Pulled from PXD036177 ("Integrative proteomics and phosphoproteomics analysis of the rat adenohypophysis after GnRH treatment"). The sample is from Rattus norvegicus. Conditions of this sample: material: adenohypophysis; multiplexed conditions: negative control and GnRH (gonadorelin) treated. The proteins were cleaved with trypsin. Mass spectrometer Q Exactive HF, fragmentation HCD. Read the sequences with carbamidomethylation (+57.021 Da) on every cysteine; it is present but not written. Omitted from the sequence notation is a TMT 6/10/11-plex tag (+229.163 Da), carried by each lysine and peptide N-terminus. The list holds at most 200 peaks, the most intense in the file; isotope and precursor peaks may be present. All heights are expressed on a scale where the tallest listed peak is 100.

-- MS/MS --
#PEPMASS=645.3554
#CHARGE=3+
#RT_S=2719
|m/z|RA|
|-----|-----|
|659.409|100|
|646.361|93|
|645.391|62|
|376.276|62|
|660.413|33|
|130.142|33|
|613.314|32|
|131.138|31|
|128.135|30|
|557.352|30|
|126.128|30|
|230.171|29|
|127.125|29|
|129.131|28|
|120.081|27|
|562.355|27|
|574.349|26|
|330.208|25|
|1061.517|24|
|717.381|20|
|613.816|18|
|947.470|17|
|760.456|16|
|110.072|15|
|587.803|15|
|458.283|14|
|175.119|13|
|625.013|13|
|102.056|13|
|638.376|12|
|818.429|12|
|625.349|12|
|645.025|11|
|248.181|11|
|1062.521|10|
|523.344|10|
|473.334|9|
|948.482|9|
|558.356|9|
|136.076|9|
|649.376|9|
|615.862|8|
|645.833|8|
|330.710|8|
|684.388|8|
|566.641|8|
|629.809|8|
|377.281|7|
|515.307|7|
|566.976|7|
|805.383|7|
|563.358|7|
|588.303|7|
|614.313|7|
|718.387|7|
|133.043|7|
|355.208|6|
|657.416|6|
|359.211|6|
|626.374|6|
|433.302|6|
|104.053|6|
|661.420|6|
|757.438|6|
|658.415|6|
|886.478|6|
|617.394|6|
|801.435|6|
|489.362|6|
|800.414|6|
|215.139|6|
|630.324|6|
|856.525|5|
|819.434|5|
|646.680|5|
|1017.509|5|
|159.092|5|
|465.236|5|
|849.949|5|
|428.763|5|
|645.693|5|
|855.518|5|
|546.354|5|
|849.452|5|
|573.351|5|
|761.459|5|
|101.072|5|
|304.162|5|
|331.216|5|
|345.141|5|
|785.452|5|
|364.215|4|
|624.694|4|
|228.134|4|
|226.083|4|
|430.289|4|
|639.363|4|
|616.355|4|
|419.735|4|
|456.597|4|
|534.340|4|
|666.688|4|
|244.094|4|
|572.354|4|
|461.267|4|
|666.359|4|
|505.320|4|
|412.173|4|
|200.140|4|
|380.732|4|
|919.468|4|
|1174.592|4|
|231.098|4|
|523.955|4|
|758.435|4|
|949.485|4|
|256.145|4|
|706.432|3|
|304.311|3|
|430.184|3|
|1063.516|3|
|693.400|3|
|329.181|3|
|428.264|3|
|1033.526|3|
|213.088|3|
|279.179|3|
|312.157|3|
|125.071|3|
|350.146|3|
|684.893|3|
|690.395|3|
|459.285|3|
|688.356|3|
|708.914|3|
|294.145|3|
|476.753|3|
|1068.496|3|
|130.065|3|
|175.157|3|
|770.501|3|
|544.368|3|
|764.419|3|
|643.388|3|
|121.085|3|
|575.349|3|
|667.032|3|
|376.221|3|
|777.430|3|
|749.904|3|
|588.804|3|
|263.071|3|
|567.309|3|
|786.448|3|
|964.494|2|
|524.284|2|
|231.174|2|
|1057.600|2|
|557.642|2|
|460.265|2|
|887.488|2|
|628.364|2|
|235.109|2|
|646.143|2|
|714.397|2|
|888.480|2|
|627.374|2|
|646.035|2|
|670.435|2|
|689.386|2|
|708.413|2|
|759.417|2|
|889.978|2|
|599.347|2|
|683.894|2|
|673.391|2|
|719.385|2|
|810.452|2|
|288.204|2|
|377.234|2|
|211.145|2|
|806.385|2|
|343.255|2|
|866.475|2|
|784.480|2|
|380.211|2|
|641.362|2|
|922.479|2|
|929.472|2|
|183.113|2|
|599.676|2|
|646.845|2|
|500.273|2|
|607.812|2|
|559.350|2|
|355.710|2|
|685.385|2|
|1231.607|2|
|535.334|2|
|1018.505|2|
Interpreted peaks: 659.409 = y3+; 376.276 = y1+; 660.413 = y3+ isotope; 130.142 = tag reporter; 131.138 = tag reporter; 128.135 = tag reporter; 557.352 = b3+; 126.128 = tag reporter; 230.171 = cleaved tag; 127.125 = tag reporter; 129.131 = tag reporter; 562.355 = y2+; 330.208 = y3++; 1061.517 = b7+; 717.381 = b4+; 947.470 = b6+; 760.456 = y4+; 458.283 = b2+; 102.056 = immonium E; 818.429 = b5+; 1062.521 = b7+ isotope; 948.482 = b6+ isotope; 558.356 = b3+ isotope; 330.710 = y3++ isotope; 377.281 = y1+ isotope; 563.358 = y2+ isotope; 718.387 = b4+ isotope; 133.043 = immonium C(cam); 359.211 = b1+; 661.420 = y3+ 2nd isotope; 800.414 = b5-H2O+; 215.139 = internal LT; 819.434 = b5+ isotope; 159.092 = immonium W; 428.763 = y5-NH3++; 761.459 = y4+ isotope; 331.216 = a1+; 345.141 = internal TEN; 228.134 = internal NL; 226.083 = internal EN-H2O; 430.289 = a2+; 244.094 = internal EN; 200.140 = internal NL-CO; 380.732 = y4++; 1174.592 = b8+; 231.098 = internal TE; 949.485 = b6+ 2nd isotope; 1063.516 = b7+ 2nd isotope; 329.181 = internal NLT; 428.264 = y5-H2O++; 1033.526 = a7+; 213.088 = internal TE-H2O; 459.285 = b2+ isotope; 231.174 = cleaved tag isotope; 689.386 = a4+; 719.385 = b4+ 2nd isotope
Leading candidate: EVVCTENLTPWK
Conf.: 0.99
Modified residues: only the fixed ones | Calculated monoisotopic mass: 1933.0385 Da | Precursor error: +3.0 ppm | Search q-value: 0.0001 | Source protein: Phosphatidylinositol glycan anchor biosynthesis, class T (Pigt, A0A8I6GIH3) | Protein positions: 181-192 | Organism: Rattus norvegicus